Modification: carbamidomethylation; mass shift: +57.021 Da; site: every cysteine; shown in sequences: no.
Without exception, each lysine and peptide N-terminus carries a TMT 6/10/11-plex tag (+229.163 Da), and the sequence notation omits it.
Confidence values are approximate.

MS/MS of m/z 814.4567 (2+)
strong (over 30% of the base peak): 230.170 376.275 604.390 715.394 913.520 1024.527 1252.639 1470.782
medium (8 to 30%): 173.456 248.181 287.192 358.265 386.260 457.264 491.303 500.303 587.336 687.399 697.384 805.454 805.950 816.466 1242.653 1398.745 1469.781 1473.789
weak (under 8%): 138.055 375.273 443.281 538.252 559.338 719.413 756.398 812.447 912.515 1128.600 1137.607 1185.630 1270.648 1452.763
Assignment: GVGGSQPPDIDK (0.99)
Modifications: only the fixed ones
Formula: C65[13C]8H120N16[15N]2O23
Precursor error: +0.3 ppm
Matched intensity: 80%
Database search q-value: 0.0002
From protein: Aminopeptidase N (ANPEP, P15144)
Position in protein: 141-152
Protein's organism: Homo sapiens
Measured neutral mass: 1626.899 Da
Matched peaks:
mz,ion
230.170,whole tag
287.192,b1
358.265,a2
376.275,y1
386.260,b2
443.281,b3
457.264,y6++
491.303,y2
500.303,b4
538.252,internal-PPDID
559.338,a5
587.336,b5
604.390,y3
687.399,a6
697.384,b6-H2O
715.394,b6
719.413,y4
805.454,prec-H2O++
805.950,prec-NH3++
812.447,b7
816.466,y5
913.520,y6
1024.527,b9
1128.600,y8
1137.607,b10
1185.630,y9
1242.653,y10
1252.639,b11

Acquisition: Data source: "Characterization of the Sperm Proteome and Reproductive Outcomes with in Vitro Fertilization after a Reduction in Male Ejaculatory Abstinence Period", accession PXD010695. The analysed material came from Homo sapiens. Conditions of this sample: material: sperm from semen; clinical group: normal. Protein digestion was performed with trypsin. The instrument was Orbitrap Fusion, and the fragmentation method was HCD.